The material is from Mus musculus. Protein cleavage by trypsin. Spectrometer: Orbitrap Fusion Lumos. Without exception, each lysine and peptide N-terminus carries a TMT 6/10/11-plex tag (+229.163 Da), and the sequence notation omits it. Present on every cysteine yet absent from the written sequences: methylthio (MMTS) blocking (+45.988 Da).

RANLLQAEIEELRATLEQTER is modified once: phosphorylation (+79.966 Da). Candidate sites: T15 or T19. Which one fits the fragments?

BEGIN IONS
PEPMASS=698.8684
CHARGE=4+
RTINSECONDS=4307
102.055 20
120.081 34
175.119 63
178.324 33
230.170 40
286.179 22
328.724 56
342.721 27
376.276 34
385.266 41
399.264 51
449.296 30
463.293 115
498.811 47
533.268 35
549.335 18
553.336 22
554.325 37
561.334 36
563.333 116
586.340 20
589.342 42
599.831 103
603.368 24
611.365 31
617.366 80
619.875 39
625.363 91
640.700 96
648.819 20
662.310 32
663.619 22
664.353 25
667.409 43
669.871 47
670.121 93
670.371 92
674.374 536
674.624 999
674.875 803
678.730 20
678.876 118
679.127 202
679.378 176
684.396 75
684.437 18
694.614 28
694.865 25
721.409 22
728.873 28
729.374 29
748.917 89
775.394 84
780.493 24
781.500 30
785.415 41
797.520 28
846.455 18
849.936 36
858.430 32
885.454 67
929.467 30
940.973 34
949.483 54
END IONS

T15 fits y(4) at 533.268, y(5) at 662.310 and y(6) at 775.394; the alternative, T19, fails to. So it is T15: RANLLQAEIEELRAT[+79.9663]LEQTER.

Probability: 0.99
Peak annotations: 175.119 (y(1)), 533.268 (y(4)), 662.310 (y(5)), 775.394 (y(6)), 648.819 (y(10) 2+), 286.179 (b(3) 2+), 684.437 (b(4)), 342.721 (b(4) 2+), 797.520 (b(5)), 399.264 (b(5) 2+), 463.293 (b(6) 2+), 498.811 (b(7) 2+), 563.333 (b(8) 2+), 619.875 (b(9) 2+), 684.396 (b(10) 2+), 748.917 (b(11) 2+), 589.342 (b(13) 3+), 858.430 (y(7)-H3PO4), 929.467 (y(8)-H3PO4), 599.831 (y(10)-H3PO4 2+), 664.353 (y(11)-H3PO4 2+), 728.873 (y(12)-H3PO4 2+), 785.415 (y(13)-H3PO4 2+), 849.936 (y(14)-H3PO4 2+), 885.454 (y(15)-H3PO4 2+), 949.483 (y(16)-H3PO4 2+), 553.336 (b(3)-H2O), 554.325 (b(3)-NH3), 667.409 (b(4)-NH3), 780.493 (b(5)-NH3), 611.365 (b(9)-NH3 2+), 674.374 (precursor-H3PO4 4+), 694.614 (precursor-NH3 4+), 102.055 (immonium E), 230.170 (whole tag), 674.624 (precursor-H3PO4 4+ iso1), 674.875 (precursor-H3PO4 4+ iso2), 694.865 (precursor-NH3 4+ iso1), 729.374 (y(12)-H3PO4 2+ iso1)